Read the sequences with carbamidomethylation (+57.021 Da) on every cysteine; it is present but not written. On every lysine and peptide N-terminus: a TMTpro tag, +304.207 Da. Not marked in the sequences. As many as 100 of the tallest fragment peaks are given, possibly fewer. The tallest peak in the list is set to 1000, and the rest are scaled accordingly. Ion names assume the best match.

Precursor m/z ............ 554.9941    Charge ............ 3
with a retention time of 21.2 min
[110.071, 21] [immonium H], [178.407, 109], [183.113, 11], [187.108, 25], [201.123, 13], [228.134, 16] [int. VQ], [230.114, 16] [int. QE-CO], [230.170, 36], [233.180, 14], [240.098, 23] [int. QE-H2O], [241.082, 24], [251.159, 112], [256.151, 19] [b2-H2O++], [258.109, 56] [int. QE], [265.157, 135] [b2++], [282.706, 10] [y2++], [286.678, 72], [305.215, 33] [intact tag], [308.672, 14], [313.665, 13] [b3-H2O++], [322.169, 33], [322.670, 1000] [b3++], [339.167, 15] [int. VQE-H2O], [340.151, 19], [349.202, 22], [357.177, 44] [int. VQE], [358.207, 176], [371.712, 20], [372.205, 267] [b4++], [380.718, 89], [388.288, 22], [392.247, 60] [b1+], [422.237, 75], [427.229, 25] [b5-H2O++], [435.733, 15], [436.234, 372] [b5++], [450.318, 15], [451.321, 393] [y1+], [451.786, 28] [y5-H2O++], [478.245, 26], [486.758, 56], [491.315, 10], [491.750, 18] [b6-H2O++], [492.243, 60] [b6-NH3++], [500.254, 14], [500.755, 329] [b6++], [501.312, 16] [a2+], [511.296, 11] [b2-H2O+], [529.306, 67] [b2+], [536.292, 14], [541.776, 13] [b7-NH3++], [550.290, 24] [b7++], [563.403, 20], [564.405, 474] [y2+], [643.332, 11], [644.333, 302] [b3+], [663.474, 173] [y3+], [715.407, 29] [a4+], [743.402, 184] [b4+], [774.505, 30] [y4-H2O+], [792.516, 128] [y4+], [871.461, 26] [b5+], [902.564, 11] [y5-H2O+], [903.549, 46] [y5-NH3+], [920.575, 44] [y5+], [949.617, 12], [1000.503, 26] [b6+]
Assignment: SHDVQEVLK
Confidence in the match: 99%
Molecular formula: C61[13C]14H125N15[15N]4O22; Backbone bonds with an ion: 8 of 8; Stretches of unproven order: none

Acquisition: The biological source of the sample is Homo sapiens. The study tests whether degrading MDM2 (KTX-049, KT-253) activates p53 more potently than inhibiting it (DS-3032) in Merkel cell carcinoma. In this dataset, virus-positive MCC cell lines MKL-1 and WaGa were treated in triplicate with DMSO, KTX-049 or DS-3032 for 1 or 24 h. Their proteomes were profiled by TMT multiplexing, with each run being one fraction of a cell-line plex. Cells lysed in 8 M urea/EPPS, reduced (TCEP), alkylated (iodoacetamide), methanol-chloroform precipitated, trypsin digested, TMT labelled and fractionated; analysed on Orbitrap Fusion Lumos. Enzymatic digestion was performed using trypsin. Run on Orbitrap Fusion Lumos, fragmented with HCD.